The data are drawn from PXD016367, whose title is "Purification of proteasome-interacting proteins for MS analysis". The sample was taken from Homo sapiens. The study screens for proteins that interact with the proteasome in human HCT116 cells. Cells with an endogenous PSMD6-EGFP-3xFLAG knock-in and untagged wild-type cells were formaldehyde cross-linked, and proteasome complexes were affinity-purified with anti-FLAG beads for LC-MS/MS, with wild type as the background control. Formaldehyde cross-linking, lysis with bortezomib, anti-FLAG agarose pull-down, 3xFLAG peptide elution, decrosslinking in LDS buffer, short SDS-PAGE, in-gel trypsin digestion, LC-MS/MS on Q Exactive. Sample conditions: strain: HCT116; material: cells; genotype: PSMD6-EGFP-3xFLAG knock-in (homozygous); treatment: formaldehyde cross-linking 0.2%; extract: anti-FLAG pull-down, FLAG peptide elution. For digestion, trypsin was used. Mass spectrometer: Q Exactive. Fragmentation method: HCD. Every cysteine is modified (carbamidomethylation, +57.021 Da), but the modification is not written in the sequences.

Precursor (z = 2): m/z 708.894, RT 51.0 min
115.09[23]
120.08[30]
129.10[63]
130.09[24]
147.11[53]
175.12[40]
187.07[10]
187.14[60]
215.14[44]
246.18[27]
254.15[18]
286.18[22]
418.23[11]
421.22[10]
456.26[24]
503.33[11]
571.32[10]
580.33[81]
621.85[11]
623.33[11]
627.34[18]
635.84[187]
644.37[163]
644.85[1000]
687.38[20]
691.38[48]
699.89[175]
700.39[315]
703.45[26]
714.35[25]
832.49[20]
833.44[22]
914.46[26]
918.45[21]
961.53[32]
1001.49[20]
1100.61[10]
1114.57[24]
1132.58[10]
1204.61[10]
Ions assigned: y1+ at 147.11, y4+ at 503.33, y6+ at 703.45, y7+ at 832.49, y8+ at 961.53, y11++ at 644.37, b2+ at 187.07, b4+ at 456.26, b6+ at 714.35, b8+ at 914.46, b9+ at 1001.49, b10+ at 1114.57, b11++ at 635.84, y1-H2O+ at 129.10, y1-NH3+ at 130.09, y2-NH3+ at 286.18, y9-NH3+ at 1100.61, parent-H2O++ at 699.89, parent-NH3++ at 700.39
Best hit: EGIREETVSLRK
Est. probability: 0.99
Other possibilities: none
Modifications: none; Backbone bonds with an ion: 9 of 11; Source protein: Proteasome subunit beta type-1 (PSMB1, P20618); Position in protein: 229-240; Residues the ladder does not order: I3-R4, T7-V8